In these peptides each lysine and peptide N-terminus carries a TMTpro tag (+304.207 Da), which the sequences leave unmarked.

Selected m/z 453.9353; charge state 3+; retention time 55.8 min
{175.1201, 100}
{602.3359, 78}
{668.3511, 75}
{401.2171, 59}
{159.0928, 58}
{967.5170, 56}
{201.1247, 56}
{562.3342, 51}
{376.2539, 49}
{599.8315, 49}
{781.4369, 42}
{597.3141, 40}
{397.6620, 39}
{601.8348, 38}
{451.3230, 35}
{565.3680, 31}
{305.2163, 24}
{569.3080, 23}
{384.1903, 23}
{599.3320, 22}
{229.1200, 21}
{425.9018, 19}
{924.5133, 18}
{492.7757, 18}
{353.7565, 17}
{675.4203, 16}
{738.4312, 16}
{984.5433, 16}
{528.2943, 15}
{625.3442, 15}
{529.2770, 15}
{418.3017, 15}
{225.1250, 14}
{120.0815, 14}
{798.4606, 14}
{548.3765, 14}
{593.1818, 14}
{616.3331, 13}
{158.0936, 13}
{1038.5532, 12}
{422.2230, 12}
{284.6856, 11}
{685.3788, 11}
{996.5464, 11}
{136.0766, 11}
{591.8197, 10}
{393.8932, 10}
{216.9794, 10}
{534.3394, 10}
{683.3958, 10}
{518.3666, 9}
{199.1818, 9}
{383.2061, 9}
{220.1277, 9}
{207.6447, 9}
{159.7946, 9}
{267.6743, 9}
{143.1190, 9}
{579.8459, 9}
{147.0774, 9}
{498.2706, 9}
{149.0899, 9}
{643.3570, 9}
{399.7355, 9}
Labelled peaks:
158.0936	y1-NH3
159.0928	W immonium
175.1201	y1
305.2163	cleaved tag
376.2539	b1
383.2061	y3-H2O
384.1903	y3-NH3
399.7355	y7(2+)
401.2171	y3
492.7757	y8(2+)
534.3394	a2
562.3342	b2
597.3141	y5-NH3
668.3511	y6-NH3
675.4203	b3
685.3788	y6
781.4369	y7-NH3
798.4606	y7
967.5170	y8-NH3
984.5433	y8
Sequences that fit:
- AWLAGRPER (very high, 98%)
Elemental formula: C55[13C]7H99N17[15N]2O15
Theoretical neutral mass: 1358.7744 Da
Mass error: +7.1 ppm
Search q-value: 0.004
Species: Mus musculus
Neutral mass: 1358.784 Da
Stretches of unproven order: A4-R6, P7-E8

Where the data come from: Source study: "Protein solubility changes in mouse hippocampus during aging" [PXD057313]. Source species: Mus musculus. Proteolysis: trypsin. Mass spectrometer Orbitrap Exploris 480, fragmentation HCD.